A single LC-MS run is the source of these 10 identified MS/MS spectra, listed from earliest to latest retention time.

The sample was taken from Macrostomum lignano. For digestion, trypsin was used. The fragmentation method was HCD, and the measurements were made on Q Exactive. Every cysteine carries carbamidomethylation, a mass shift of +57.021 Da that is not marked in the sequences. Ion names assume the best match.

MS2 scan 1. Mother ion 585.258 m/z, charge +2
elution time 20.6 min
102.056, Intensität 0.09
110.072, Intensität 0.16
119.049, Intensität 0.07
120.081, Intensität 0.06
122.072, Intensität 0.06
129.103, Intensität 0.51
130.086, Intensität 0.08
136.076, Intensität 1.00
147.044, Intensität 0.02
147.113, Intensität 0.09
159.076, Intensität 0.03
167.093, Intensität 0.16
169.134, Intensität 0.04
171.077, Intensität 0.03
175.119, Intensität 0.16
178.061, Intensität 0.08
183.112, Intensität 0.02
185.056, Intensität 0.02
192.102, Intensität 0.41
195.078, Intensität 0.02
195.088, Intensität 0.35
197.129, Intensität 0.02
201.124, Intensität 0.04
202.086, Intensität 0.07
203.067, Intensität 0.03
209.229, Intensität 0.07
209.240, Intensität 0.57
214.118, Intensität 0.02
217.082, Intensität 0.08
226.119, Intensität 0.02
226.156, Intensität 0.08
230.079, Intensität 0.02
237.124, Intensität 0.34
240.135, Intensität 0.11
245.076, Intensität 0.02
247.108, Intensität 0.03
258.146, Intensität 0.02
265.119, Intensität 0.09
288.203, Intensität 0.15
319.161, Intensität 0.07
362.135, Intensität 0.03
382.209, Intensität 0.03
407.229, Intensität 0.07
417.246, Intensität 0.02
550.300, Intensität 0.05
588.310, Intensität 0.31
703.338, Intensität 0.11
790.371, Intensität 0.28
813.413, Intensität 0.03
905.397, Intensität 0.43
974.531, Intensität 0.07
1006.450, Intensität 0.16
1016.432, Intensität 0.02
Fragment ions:
y1 +R: 175.119
y2 +I: 288.203
y3 +E: 417.246
y5 +GN: 588.310
y6 +D: 703.338
y7 +S: 790.371
y8 +D: 905.397
y9 +T: 1006.450
b2 +YT: 265.119
b2-H2O: 247.108
b3-H2O: 362.135
a2: 237.124
internal DS-H2O: 185.056
internal DS: 203.067
internal TD: 217.082
Imm-E: 102.056
Imm-Y: 136.076
Likeliest peptide: YTDSDGNEIR (99%)
Formula: C47H72N14O21
Cleavages seen: 8 of 9
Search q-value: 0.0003

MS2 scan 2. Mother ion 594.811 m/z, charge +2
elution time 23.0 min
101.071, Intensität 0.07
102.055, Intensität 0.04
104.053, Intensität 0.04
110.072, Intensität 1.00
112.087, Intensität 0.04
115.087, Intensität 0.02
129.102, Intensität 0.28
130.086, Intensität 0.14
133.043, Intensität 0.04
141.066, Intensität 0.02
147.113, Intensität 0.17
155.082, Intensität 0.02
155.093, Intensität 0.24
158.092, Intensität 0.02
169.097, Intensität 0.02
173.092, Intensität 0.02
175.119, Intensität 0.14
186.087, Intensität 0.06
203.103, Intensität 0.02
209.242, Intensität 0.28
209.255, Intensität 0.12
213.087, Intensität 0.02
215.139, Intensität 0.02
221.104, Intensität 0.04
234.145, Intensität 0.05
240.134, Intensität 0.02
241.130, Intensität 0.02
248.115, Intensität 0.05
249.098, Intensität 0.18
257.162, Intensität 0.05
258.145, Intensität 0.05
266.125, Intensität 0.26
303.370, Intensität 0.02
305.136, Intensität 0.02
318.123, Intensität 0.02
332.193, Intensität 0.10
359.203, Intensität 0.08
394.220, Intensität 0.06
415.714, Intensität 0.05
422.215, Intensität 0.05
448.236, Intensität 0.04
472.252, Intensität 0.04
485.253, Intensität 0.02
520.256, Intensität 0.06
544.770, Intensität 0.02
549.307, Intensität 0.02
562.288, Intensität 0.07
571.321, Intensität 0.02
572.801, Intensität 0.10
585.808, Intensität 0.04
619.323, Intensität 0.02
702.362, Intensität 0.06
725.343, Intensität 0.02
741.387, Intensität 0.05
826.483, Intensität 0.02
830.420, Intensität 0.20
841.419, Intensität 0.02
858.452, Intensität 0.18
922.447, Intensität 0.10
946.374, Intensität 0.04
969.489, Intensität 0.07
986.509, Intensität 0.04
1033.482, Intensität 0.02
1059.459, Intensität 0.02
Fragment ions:
y1 +R: 175.119
y3 +LC: 448.236
y7: 830.420
y7^2+: 415.714
b2 +TT: 203.103
b3 +R: 359.203
b7: 741.387
y1-NH3: 158.092
y2-NH3: 318.123
y8-NH3: 969.489
y8-NH3^2+: 485.253
precursor-H2O^2+: 585.808
Imm-E: 102.055
Imm-R-NH3: 112.087
Imm-C(cam): 133.043
Likeliest peptide: TTRPGVELCR (90%)
Formula: C48H85N17O16S
Cleavages seen: 4 of 9
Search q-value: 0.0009

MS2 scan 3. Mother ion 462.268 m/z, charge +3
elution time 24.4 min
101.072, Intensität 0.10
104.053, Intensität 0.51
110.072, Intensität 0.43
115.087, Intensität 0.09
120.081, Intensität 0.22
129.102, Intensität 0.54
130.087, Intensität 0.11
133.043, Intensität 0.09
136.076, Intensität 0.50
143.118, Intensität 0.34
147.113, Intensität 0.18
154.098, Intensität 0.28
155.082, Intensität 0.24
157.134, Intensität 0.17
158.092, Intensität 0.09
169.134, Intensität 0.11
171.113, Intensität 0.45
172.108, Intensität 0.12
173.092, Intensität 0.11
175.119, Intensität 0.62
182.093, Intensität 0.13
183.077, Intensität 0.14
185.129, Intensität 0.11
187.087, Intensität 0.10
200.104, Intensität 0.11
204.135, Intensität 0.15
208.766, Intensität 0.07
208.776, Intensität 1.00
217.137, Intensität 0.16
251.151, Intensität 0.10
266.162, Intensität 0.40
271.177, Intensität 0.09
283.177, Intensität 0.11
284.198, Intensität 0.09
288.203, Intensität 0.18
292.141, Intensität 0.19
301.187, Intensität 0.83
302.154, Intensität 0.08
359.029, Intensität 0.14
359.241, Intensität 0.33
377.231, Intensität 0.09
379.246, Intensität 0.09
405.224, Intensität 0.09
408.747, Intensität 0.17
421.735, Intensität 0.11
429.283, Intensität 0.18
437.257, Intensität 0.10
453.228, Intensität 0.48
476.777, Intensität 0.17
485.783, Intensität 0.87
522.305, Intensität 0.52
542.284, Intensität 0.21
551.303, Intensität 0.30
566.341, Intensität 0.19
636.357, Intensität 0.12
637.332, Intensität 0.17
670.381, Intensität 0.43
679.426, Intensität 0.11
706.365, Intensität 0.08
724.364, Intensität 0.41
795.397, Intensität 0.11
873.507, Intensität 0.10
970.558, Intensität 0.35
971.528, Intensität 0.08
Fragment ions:
y1 +K: 147.113
y2 +G: 204.135
y3 +P: 301.187
y4 +K: 429.283
y5 +H: 566.341
y6 +I: 679.426
y7^2+ +H: 408.747
y8 +G: 873.507
y8^2+: 437.257
y9 +P: 970.558
y9^2+: 485.783
y10^2+ +M: 551.303
y12^2+ +GI: 636.357
b2 +IG: 171.113
b3 +I: 284.198
b7: 706.365
y1-H2O: 129.102
y1-NH3: 130.087
y3-H2O: 283.177
a2: 143.118
internal PGH: 292.141
internal GIM: 302.154
internal IHK: 379.246
internal PGHI: 405.224
internal PGHIH: 542.284
internal PGHIHK: 670.381
Imm-M: 104.053
Imm-H: 110.072
Likeliest peptide: IGIMPGHIHKPGK (99%)
Formula: C63H105N19O14S
Cleavages seen: 12 of 12
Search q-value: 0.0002
Probably mixed in: QASDYALR (2+, m/z 462.23): y1 175.119, b2 200.104, y2 288.203, y3 359.241, y4 522.305, y5 637.332, y6 724.364, y7 795.397

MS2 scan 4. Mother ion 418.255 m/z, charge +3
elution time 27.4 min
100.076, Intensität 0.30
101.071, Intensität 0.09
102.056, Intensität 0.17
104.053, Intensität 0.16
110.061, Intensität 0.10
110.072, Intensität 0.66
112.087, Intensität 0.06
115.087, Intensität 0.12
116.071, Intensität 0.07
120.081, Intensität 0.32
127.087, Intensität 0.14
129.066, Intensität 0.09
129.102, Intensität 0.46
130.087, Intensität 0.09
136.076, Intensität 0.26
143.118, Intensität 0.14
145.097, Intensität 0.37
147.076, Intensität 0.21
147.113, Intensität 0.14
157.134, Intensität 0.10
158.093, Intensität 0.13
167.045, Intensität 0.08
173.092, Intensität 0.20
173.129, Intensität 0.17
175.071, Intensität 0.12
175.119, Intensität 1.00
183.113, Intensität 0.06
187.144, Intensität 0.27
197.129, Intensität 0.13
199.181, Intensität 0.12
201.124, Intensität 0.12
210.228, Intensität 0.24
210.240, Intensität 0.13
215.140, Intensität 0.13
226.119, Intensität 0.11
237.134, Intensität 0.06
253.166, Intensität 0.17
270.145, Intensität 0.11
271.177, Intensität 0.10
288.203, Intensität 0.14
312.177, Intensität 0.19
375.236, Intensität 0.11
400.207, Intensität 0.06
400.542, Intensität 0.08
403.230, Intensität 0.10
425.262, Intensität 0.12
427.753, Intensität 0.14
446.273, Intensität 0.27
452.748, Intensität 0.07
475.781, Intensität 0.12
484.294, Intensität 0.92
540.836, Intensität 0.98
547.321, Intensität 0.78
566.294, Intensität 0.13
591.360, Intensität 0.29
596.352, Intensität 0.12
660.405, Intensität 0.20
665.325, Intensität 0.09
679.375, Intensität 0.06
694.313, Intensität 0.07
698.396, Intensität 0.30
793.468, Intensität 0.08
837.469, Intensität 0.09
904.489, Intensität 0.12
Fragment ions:
y1 +R: 175.119
y2 +L: 288.203
y6: 698.396
y7^2+ +R: 427.753
y8^2+ +I: 484.294
y9^2+ +I: 540.836
y10^2+ +T: 591.360
b2 +AT: 173.092
y1-NH3: 158.093
y2-NH3: 271.177
y7-NH3: 837.469
y8-NH3^2+: 475.781
a2: 145.097
Imm-Q: 101.071
Imm-R-NH3: 112.087
Likeliest peptide: ATIIRPNQALR (99%)
Formula: C54H97N19O15
Cleavages seen: 7 of 10
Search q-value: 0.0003

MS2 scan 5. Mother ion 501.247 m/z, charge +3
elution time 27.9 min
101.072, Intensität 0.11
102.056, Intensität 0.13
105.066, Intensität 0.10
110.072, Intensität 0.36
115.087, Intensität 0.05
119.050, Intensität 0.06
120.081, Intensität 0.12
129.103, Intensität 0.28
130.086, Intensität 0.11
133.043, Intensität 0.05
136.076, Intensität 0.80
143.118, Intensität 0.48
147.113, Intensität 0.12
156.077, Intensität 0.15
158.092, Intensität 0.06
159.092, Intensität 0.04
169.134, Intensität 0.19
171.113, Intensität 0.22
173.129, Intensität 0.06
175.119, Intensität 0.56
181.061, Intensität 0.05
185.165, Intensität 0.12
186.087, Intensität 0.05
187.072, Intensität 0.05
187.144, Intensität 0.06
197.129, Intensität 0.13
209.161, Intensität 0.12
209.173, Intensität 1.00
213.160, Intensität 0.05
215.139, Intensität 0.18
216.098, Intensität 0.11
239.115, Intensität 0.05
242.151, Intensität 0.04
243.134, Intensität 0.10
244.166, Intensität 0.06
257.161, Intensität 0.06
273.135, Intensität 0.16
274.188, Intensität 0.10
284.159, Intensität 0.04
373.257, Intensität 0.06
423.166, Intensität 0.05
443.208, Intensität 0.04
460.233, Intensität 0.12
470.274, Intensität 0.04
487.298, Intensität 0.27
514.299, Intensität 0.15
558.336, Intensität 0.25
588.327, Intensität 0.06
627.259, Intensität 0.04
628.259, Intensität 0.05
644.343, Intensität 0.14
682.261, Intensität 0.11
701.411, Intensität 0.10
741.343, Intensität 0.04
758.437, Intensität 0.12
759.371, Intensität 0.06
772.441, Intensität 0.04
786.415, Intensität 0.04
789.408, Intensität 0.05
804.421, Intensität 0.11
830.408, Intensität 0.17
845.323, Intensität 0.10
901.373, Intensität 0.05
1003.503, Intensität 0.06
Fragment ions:
y1 +R: 175.119
y2 +V: 274.188
y3 +V: 373.257
y4 +N: 487.298
y5 +A: 558.336
y7 +DV: 772.441
y9 +CA: 1003.503
b7: 845.323
b7^2+: 423.166
y1-NH3: 158.092
y2-NH3: 257.161
y4-NH3: 470.274
internal PTHCAD: 682.261
Imm-H: 110.072
Imm-C(cam): 133.043
Imm-Y: 136.076
Likeliest peptide: YPTHCADVANVVR (99%)
Formula: C64H100N20O20S
Cleavages seen: 8 of 12
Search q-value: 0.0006

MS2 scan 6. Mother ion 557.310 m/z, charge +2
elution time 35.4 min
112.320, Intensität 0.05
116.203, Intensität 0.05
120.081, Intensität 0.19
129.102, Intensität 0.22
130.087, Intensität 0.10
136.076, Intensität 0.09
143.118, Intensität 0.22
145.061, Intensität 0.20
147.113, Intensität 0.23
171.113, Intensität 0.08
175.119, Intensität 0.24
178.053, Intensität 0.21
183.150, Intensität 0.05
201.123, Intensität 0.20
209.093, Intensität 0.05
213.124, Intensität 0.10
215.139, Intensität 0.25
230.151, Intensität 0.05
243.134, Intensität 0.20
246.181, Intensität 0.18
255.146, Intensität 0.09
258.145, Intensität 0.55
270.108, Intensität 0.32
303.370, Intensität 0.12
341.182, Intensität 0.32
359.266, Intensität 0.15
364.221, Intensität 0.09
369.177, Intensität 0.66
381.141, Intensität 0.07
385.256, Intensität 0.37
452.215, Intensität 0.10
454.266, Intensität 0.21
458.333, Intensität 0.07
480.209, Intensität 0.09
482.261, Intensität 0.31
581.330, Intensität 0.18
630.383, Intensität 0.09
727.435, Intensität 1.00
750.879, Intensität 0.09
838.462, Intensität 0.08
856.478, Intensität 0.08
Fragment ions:
y1 +K: 147.113
y2 +V: 246.181
y3 +I: 359.266
y4 +V: 458.333
y6 +GD: 630.383
y7 +P: 727.435
y7^2+: 364.221
y8 +E: 856.478
b2 +SG: 145.061
b3 +L: 258.145
y1-H2O: 129.102
y1-NH3: 130.087
y8-H2O: 838.462
b4-H2O: 369.177
a3: 230.151
internal GL-CO: 143.118
internal GL: 171.113
internal LE-CO: 215.139
internal LE: 243.134
internal PGD: 270.108
internal PGDVI: 482.261
internal PGDVIV: 581.330
Likeliest peptide: SGLEPGDVIVK (99%)
Formula: C49H84N12O17
Cleavages seen: 8 of 10
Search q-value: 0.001

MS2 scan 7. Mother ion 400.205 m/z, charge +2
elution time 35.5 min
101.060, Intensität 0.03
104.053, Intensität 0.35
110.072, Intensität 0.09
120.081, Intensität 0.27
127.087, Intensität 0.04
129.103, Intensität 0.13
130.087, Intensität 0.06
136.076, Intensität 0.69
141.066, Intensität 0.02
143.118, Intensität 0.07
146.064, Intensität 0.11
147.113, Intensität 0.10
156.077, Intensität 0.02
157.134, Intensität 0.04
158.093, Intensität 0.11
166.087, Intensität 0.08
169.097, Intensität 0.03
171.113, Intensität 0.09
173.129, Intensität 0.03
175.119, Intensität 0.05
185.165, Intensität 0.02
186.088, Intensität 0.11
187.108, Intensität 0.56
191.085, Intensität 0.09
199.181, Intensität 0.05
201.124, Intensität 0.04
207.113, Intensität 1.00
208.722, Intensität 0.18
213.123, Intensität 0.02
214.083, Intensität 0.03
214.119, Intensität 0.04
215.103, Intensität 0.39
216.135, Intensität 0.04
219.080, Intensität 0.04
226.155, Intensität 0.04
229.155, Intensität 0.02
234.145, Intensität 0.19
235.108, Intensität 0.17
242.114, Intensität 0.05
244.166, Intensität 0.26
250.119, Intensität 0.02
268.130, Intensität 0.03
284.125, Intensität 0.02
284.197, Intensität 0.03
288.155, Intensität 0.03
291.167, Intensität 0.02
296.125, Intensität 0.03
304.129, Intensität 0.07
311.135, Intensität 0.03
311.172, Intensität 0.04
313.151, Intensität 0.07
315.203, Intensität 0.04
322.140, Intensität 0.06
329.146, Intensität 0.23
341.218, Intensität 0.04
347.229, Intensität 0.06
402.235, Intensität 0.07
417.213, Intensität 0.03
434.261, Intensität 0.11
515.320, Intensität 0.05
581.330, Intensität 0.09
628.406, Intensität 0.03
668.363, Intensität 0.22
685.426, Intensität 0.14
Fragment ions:
y1 +K: 147.113
y2 +S: 234.145
y3 +L: 347.229
y4 +S: 434.261
y5 +F: 581.330
y5^2+: 291.167
y6 +S: 668.363
b2 +MS: 219.080
y1-H2O: 129.103
y1-NH3: 130.087
y2-H2O: 216.135
a2: 191.085
internal SLS: 288.155
internal SFS-H2O: 304.129
internal SFS: 322.140
Imm-M: 104.053
Imm-F: 120.081
Likeliest peptide: MSFSLSK (99%)
Formula: C35H58N8O11S
Cleavages seen: 6 of 6
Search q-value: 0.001

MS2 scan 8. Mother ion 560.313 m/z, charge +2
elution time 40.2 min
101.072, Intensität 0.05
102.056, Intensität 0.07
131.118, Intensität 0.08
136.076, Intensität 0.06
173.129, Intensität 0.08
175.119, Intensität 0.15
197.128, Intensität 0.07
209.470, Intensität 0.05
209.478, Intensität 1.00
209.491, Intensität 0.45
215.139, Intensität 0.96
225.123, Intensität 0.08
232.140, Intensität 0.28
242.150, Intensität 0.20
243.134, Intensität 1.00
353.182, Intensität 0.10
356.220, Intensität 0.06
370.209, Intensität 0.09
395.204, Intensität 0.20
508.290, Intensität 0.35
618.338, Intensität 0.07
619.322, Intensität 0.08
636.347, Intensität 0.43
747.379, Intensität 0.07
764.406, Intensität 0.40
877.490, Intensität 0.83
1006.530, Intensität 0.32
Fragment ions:
y1 +R: 175.119
y2 +G: 232.140
y3 +Y: 395.204
y4 +L: 508.290
y5 +Q: 636.347
y6 +Q: 764.406
y7 +L: 877.490
y8 +E: 1006.530
b2 +IE: 243.134
b3 +L: 356.220
y5-NH3: 619.322
y6-NH3: 747.379
b2-H2O: 225.123
a2: 215.139
internal LQ: 242.150
internal LQQ: 370.209
Imm-Q: 101.072
Imm-E: 102.056
Imm-Y: 136.076
Likeliest peptide: IELQQLYGR (99%)
Formula: C50H82N14O15
Cleavages seen: 8 of 8
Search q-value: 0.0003

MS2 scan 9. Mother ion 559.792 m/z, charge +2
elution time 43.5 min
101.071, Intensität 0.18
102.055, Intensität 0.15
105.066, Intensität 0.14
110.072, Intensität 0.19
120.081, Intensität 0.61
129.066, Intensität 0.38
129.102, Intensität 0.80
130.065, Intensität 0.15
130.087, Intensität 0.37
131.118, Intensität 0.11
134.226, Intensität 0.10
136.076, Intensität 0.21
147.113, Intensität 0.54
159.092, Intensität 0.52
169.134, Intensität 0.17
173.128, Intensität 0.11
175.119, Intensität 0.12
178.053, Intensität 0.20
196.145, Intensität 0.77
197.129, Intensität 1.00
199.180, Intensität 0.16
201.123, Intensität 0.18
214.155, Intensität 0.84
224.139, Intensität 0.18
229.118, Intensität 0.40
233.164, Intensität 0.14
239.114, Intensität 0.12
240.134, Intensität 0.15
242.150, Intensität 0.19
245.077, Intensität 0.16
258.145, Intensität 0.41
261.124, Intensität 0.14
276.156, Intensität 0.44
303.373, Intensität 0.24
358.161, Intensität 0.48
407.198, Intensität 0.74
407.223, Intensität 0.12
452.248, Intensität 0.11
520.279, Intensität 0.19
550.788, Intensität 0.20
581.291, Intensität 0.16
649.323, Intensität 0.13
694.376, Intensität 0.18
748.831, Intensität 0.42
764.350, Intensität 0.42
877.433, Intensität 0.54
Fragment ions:
y1 +K: 147.113
y2 +E: 276.156
y3 +M: 407.198
y4 +I: 520.279
y5 +E: 649.323
y6 +D: 764.350
y7 +L: 877.433
b2 +QI: 242.150
y1-H2O: 129.102
y1-NH3: 130.087
y2-H2O: 258.145
b2-H2O: 224.139
b4-H2O: 452.248
b5-H2O: 581.291
b6-H2O: 694.376
a1: 101.071
a2: 214.155
precursor-H2O^2+: 550.788
internal LD-CO: 201.123
internal LD: 229.118
internal DE: 245.077
internal LDE: 358.161
Imm-E: 102.055
Likeliest peptide: QILDEIMEK (99%)
Formula: C48H83N11O17S
Cleavages seen: 7 of 8
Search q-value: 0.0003

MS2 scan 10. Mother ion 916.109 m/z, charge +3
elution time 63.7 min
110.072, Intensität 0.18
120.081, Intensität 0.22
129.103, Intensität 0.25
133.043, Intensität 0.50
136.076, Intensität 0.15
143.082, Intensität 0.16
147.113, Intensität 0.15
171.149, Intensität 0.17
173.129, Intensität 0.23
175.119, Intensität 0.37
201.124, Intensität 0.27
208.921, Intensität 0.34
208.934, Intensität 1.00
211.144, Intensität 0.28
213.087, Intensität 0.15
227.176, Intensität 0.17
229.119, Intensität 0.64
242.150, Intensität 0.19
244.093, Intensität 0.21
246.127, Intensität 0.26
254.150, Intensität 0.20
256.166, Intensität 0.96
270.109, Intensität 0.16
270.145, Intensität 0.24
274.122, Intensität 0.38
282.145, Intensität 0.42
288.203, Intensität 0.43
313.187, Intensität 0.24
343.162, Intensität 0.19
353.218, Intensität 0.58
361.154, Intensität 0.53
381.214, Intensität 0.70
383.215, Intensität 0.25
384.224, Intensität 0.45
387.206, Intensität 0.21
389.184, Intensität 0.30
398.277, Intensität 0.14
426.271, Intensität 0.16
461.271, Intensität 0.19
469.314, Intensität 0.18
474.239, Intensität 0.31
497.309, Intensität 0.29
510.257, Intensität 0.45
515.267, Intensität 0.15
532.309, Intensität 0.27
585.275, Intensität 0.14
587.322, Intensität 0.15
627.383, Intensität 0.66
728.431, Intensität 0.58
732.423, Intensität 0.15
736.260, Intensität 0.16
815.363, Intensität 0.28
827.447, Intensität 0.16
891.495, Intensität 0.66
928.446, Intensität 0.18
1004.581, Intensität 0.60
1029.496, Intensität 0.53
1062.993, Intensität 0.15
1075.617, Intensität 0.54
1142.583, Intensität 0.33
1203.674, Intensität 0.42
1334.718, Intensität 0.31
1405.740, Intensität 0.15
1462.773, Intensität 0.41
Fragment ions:
y1 +K: 147.113
y4 +SNL: 461.271
y5 +A: 532.309
y7 +SI: 732.423
b3 +[Gln->pyro-Glu]-QAV: 282.145
b4 +V: 381.214
b5 +E: 510.257
y1-H2O: 129.103
y6-H2O: 627.383
a3: 254.150
a4: 353.218
Imm-C(cam): 133.043
Likeliest peptide: [Gln->pyro-Glu]-QAVVEIVNEICSESKDDDSIASNLK (90%)
Formula: C114H188N30O46S
Cleavages seen: 7 of 24
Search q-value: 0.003
Probably mixed in: SLCLLLGPDFCTDIITLETSDHAR (3+, m/z 916.45): y1 175.119, b2 201.124, b3 361.154, y3 383.215, b4 474.239, y5 585.275, b5 587.322, y7 815.363, y8 928.446, y9 1029.496, y10 1142.583